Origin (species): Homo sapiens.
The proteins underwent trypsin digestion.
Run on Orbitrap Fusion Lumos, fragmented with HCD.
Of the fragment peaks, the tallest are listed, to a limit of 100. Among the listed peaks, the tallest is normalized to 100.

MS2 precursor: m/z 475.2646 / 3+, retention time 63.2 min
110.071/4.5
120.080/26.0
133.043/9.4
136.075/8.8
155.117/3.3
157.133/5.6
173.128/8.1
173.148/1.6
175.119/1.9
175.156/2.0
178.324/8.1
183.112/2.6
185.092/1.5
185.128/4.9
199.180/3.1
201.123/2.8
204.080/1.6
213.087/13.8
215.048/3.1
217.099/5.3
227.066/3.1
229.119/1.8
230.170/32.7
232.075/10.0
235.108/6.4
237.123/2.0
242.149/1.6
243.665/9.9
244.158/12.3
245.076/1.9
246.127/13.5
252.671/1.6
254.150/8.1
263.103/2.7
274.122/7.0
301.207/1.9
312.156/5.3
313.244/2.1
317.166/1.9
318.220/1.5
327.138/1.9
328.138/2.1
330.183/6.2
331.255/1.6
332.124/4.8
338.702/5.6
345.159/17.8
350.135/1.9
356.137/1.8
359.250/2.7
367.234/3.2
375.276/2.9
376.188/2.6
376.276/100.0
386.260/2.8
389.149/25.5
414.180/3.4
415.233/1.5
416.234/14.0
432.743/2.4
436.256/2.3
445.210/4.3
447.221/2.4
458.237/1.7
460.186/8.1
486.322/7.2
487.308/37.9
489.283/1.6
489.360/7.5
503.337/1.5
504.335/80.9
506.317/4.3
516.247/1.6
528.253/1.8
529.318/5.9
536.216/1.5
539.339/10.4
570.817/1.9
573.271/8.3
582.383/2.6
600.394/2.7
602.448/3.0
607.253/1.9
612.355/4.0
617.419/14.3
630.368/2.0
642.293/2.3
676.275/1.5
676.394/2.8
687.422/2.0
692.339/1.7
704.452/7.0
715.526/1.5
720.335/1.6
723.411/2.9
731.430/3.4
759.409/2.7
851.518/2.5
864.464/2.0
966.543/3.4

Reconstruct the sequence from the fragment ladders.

In neutral form, the 3+ precursor at m/z 475.2646 has a mass of 1422.772 Da.

In the y series, reading runs from the C-terminus and begins at water plus a proton (19.018):
y1 376.276: +357.258 = K(+229.16)
y2 504.335: +128.059 = Q
y3 617.419: +113.084 = L/I
y4 704.452: +87.033 = S
y5 851.518: +147.066 = F
y6 966.543: +115.025 = D
Remaining mass between the last y ion and MH+: 457.24 = residues not identified by this step

The b series is read from the N-terminus and starts from a proton (1.007):
b2 185.128: +184.121 = a gap that may be A + L/I (this step gives no order)
b3 345.159: +160.031 = C(+57.02)
b5 573.271: +228.112 = a gap that may be D + L/I, or E + V, or M + P (this step gives no order)
b6 720.335: +147.064 = F

The complement of y 966.543 lies 113.08 from b 345.159: L/I

So far the sequence reads <gap 184.121>C(+57.02)LDFSLQK(+229.16), with masses in place of the unread parts. L stands for leucine or isoleucine, which have the same mass.

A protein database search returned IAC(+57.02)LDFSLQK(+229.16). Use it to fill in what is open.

IA accounts for the 184.121 gap (calc. 184.121).
Calculated mass 1422.774 Da; observed 1422.772 Da.

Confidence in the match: very high
Fragment matches: 120.080: imm F, 133.043: imm C(cam), 157.133: a2, 173.128: internal SL-28, 183.112: internal SL-18, 185.128: b2, 201.123: internal SL, 204.080: internal AC(+57.02)-28, 217.099: internal FS-18, 229.119: internal LD, 230.170: tag ion, 232.075: internal AC(+57.02), 235.108: internal FS, 242.149: internal LQ, 244.158: y2-17^2+, 246.127: internal C(+57.02)L-28, 252.671: y2^2+, 263.103: internal DF, 274.122: internal C(+57.02)L, 317.166: a3, 332.124: internal DFS-18, 345.159: b3, 350.135: internal DFS, 359.250: y1-17, 376.188: internal LDF, 376.276: y1, 389.149: internal C(+57.02)LD, 460.186: internal AC(+57.02)LD, 486.322: y2-18, 487.308: y2-17, 504.335: y2, 536.216: internal C(+57.02)LDF, 573.271: b5, 600.394: y3-17, 617.419: y3, 687.422: y4-17, 692.339: a6, 704.452: y4, 720.335: b6, 851.518: y5, 966.543: y6